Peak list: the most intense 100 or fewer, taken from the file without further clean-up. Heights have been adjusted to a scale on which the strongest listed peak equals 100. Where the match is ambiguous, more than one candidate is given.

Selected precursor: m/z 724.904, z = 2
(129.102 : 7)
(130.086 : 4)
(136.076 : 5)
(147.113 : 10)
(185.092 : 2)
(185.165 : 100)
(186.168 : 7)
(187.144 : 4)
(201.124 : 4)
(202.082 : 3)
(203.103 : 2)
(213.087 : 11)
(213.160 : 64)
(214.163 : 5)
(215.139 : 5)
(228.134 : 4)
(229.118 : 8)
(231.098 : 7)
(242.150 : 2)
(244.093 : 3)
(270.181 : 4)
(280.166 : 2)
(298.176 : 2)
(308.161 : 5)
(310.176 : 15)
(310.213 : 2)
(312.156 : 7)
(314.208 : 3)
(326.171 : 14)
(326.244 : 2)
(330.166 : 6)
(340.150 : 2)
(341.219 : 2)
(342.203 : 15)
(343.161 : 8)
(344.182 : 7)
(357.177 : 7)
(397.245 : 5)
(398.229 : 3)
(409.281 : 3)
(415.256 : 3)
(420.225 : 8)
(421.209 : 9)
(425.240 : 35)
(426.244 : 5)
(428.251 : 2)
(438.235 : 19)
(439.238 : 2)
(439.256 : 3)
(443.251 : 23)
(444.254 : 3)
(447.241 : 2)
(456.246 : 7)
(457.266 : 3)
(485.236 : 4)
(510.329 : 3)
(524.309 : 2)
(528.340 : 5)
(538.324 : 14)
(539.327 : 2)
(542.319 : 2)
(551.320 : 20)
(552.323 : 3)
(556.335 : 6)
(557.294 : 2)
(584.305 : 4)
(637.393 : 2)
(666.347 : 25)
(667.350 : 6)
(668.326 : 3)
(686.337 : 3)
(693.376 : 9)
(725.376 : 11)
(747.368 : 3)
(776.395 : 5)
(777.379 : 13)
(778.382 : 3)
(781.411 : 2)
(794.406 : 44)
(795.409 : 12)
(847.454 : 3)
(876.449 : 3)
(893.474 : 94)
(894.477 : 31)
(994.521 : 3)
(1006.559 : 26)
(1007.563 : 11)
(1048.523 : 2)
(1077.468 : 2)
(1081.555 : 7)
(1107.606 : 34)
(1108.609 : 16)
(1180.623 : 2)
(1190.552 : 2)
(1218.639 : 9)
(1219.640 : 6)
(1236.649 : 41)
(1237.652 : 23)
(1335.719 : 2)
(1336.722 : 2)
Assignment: LVETIVQDIQYK
Certainty: 99%
Modified residues: none; Elemental formula: C66H109N15O21; Calculated monoisotopic mass: 1447.7922 Da; Intensity explained: 89%; Bond coverage: 11 of 11; Species: Sulfurospirillum multivorans; Measured neutral mass: 1447.793 Da; Residues the ladder does not order: none
Explained peaks: 129.102 is y(1)-H2O | 130.086 is y(1)-NH3 | 136.076 is imm Y | 147.113 is y(1) | 185.165 is a(2) | 186.168 is a(2) isotope | 187.144 is int TI-CO | 201.124 is int VE-CO | 203.103 is int ET-CO | 213.087 is int ET-H2O | 213.160 is b(2) | 214.163 is b(2) isotope | 215.139 is int TI | 228.134 is int VQ | 229.118 is int VE | 231.098 is int ET | 242.150 is int IQ | 244.093 is int QD | 310.176 is y(2) | 312.156 is int VET-H2O | 314.208 is a(3) | 326.171 is int ETI-H2O | 330.166 is int VET | 341.219 is int IVQ | 342.203 is b(3) | 343.161 is int VQD | 344.182 is int ETI | 357.177 is int QDI | 415.256 is a(4) | 420.225 is y(3)-H2O | 421.209 is y(3)-NH3 | 425.240 is b(4)-H2O | 426.244 is b(4)-H2O isotope | 438.235 is y(3) | 439.238 is y(3) isotope | 443.251 is b(4) | 444.254 is b(4) isotope | 447.241 is y(7)++ | 456.246 is int IVQD | 485.236 is int QDIQ | 528.340 is a(5) | 538.324 is b(5)-H2O | 539.327 is b(5)-H2O isotope | 551.320 is y(4) | 552.323 is y(4) isotope | 556.335 is b(5) | 637.393 is b(6)-H2O | 666.347 is y(5) | 667.350 is y(5) isotope | 776.395 is y(6)-H2O | 777.379 is y(6)-NH3 | 778.382 is y(6)-NH3 isotope | 794.406 is y(6) | 795.409 is y(6) isotope | 876.449 is y(7)-NH3 | 893.474 is y(7) | 894.477 is y(7) isotope | 1006.559 is y(8) | 1007.563 is y(8) isotope | 1107.606 is y(9) | 1108.609 is y(9) isotope | 1218.639 is y(10)-H2O | 1219.640 is y(10)-H2O isotope | 1236.649 is y(10) | 1237.652 is y(10) isotope | 1335.719 is y(11) | 1336.722 is y(11) isotope

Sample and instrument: Species listed for the study: Sulfurospirillum multivorans and Sulfurospirillum cavolei NBRC 109482. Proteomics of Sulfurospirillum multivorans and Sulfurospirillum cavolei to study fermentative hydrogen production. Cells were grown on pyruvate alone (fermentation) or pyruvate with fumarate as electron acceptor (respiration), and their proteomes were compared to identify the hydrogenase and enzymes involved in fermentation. The sample: material: cells; extract: crude extract, short SDS gel cleanup. Digestion enzyme: trypsin. How were the spectra acquired? On Orbitrap Fusion, using HCD.